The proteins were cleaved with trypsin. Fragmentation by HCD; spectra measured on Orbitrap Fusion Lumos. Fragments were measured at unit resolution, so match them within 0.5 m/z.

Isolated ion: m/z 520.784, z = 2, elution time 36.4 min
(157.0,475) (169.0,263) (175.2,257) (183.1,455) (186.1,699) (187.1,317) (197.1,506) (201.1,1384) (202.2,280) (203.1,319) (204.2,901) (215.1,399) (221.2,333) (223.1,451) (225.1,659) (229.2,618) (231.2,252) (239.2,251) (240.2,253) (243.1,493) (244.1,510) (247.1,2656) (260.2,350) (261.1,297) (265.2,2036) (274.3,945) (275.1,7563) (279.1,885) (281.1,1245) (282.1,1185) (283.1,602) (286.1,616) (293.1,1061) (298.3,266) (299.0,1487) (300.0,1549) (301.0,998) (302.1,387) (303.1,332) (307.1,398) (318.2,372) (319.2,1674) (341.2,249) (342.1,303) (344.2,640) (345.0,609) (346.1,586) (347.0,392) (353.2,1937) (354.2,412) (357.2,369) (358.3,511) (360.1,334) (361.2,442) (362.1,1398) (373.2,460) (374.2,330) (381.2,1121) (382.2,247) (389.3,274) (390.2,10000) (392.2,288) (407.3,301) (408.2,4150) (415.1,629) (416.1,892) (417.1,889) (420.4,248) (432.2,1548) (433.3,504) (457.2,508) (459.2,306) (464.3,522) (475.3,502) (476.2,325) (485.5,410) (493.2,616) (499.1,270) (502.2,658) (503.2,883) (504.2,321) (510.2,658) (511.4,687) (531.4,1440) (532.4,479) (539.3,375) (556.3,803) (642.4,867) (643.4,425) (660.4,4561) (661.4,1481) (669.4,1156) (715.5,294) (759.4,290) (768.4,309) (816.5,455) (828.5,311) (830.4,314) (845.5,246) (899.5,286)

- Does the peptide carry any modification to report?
  Affirmative: cyclisation to pyroglutamate on the N-terminus.

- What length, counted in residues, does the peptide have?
  It contains 10 residues.

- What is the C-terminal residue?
  Lysine, written K.

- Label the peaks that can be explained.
  y2 +GK (204.2); y3 +D (319.2); y4 +I (432.2); y5 +V (531.4); y6 +E (660.4); y7 +V (759.4); y8 +G (816.5); b2 +[-17.0265]-QL (225.1); b4 +GV (381.2); b5 +E (510.2); y2-18 (186.1); y6-18 (642.4); b3-17 (265.2); b5-17 (493.2); a2 (197.1); a4 (353.2); b4 M+1 (382.2); y4 M+1 (433.3); y5 M+1 (532.4); y6 M+1 (661.4)

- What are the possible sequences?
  {"[-17.0265]-QLGVEVIDGK": "99%"}